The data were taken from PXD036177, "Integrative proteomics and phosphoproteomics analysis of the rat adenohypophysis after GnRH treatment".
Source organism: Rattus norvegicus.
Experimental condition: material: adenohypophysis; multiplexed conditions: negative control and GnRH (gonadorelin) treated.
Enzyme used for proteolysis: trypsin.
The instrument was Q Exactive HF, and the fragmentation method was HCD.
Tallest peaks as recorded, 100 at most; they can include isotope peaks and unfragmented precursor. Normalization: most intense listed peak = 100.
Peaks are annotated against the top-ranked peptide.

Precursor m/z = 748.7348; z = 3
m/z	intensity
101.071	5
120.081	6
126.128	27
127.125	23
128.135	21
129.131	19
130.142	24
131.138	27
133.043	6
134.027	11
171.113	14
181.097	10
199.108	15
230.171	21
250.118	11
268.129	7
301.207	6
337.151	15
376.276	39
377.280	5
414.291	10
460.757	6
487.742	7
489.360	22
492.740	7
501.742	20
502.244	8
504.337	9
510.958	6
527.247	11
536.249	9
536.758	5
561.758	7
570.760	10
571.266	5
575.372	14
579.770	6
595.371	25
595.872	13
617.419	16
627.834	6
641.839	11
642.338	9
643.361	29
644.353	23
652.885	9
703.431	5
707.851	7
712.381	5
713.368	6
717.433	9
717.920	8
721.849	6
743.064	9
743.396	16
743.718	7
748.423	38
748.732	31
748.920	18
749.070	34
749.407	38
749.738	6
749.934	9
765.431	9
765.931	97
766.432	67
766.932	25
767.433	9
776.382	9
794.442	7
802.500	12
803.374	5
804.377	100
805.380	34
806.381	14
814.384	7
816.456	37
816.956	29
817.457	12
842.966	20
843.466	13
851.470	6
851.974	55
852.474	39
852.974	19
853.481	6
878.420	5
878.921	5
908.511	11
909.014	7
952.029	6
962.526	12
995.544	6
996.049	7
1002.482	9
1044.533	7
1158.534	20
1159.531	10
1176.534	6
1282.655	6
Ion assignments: y1 376.276; y2 489.360; y3 617.419; y5 802.500; y6 962.526; b5 2+ 460.757; b8 1282.655; b8 2+ 641.839; b9 2+ 721.849; b11 2+ 814.384; b12 2+ 878.420; precursor-NH3 3+ 743.064; precursor 3+ 748.732; imm. Q 101.071; imm. F 120.081; imm. C(cam) 133.043; whole tag 230.171; reporter 126.128; reporter 127.125; reporter 128.135; reporter 129.131; reporter 130.142; reporter 131.138; y1 M+1 377.280; b8 2+ M+1 642.338; precursor-NH3 3+ M+1 743.396; precursor 3+ M+1 749.070; precursor 3+ M+2 749.407; precursor 3+ M+3 749.738; b12 2+ M+1 878.921
Likeliest peptide: [TMT6plex]-RLEYESFQC[Carbamidomethyl]GQQIK[TMT6plex] - 0.99
Chemical formula: C93[13C]8H160N24[15N]2O29S; Precursor error: +2.3 ppm; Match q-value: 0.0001; Order not shown by the fragments: R1-E5, S6-Q8, G10-Q11